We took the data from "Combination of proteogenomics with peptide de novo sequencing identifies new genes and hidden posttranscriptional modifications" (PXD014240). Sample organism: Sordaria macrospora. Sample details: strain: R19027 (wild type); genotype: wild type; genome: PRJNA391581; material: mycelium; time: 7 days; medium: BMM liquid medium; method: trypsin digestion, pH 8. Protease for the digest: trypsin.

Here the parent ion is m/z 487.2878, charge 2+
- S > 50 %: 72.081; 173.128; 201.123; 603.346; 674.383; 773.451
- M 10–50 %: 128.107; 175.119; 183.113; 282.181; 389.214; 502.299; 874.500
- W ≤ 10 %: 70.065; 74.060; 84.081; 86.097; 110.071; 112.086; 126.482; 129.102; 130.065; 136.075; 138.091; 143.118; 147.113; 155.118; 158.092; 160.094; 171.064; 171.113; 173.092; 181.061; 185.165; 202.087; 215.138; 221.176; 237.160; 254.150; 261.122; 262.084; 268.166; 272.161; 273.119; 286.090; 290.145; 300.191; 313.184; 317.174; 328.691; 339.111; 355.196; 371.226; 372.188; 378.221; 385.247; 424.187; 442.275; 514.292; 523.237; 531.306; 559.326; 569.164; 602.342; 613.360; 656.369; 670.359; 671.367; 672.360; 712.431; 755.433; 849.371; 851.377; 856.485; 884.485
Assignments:
72.081	imm. V
74.060	imm. T
86.097	imm. L/I
112.086	imm. R-NH3
143.118	VA-CO internal
158.092	y1-NH3
171.113	VA internal
173.092	AT internal
173.128	a2
175.119	y1
183.113	b2-H2O
201.123	b2
215.138	TL internal
254.150	TVA-H2O internal
272.161	TVA internal
273.119	y2-NH3
282.181	b3-H2O
290.145	y2
300.191	b3
328.691	y6-H2O 2+
371.226	b4
372.188	y3-NH3
378.221	y7-H2O 2+
385.247	VATL internal
389.214	y3
502.299	y4
603.346	y5
656.369	y6-H2O
674.383	y6
755.433	y7-H2O
773.451	y7
856.485	y8-H2O
874.500	y8
Likeliest peptide: VTVATLVDR
Confidence in the match: 0.99
Modified residues: none | Precursor error: +0.7 ppm | Cleavages seen: 8 of 8 | From protein: 40S ribosomal protein S25 (SMACR_08177, A0A8S8ZLJ5) | Location: 48-56 | Taxon: Sordaria macrospora | Measured neutral mass: 972.561 Da | Stretches of unproven order: none